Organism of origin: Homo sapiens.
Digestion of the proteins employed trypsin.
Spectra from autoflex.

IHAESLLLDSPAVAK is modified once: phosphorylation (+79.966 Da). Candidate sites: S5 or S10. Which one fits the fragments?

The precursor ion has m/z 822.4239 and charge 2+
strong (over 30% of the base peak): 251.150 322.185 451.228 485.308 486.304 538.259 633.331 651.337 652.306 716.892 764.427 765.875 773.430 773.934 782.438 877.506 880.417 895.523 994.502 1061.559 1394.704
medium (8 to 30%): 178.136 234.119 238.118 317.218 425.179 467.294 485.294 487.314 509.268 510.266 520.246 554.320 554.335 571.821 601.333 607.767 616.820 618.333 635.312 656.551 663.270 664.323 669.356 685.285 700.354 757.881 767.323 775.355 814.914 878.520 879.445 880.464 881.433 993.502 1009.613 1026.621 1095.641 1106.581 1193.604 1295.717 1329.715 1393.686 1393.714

The residue carrying it is S10: IHAESLLLDS(ph)PAVAK. Modification at S10 explains b5 at 538.259, b6 at 651.337 and b7 at 764.427; modification at S5 does not.

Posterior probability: 99%
Explained peaks: 317.218 y3, 485.308 y5, 652.306 y6, 767.323 y7, 880.417 y8, 993.502 y9, 1106.581 y10, 1193.604 y11, 1393.686 y13, 765.875 y14++, 251.150 b2, 322.185 b3, 451.228 b4, 538.259 b5, 651.337 b6, 764.427 b7, 877.506 b8, 664.323 b12++, 554.335 y6-H3PO4, 669.356 y7-H3PO4, 782.438 y8-H3PO4, 895.523 y9-H3PO4, 1095.641 y11-H3PO4, 1295.717 y13-H3PO4, 716.892 y14-H3PO4++, 520.246 b5-H2O, 633.331 b6-H2O, 1061.559 b10-H3PO4, 510.266 a5, 773.430 precursor-H3PO4++, 425.179 internal-HAES, 773.934 precursor-H3PO4++ M+1